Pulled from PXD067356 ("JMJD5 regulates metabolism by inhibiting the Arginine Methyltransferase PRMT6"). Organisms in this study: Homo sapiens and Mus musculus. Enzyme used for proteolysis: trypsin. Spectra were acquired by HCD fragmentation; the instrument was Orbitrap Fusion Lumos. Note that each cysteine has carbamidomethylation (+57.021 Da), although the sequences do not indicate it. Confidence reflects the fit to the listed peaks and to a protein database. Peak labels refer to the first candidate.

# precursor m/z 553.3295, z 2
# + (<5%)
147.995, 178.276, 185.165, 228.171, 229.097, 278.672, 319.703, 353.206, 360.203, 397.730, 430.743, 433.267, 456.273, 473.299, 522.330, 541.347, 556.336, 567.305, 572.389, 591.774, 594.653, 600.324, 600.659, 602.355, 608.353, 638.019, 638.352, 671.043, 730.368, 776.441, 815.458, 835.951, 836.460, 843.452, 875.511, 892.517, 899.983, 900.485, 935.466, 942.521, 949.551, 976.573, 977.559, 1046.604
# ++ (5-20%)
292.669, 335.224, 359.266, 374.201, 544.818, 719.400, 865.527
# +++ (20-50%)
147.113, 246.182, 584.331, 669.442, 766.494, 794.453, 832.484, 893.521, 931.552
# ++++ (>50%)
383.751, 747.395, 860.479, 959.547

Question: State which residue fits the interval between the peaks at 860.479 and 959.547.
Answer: The separation is 99.068, consistent with valine (V) at residue mass 99.068.

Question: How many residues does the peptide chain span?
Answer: 8 residues long.

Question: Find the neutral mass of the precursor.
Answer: 1104.644 Da, i.e. (m/z − 1.00728) × 2.

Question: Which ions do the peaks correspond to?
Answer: 147.113 y1 +K; 246.182 y2 +V; 359.266 y3 +L; 522.330 y4 +Y; 836.460 y6 +WQ; 949.551 y7 +L; 456.273 b3 +RLW; 584.331 b4 +Q; 292.669 b4++; 747.395 b5 +Y; 374.201 b5++; 860.479 b6 +L; 430.743 b6++; 959.547 b7 +V; 228.171 y2-H2O; 567.305 b4-NH3; 730.368 b5-NH3; 843.452 b6-NH3; 942.521 b7-NH3; 556.336 a4; 719.400 a5; 832.484 a6; 931.552 a7; 544.818 parent-NH3++

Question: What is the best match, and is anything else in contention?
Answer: RLWQYLVK
Est. probability: 99%

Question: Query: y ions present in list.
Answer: y1, y2, y3, y4, y6 and y7.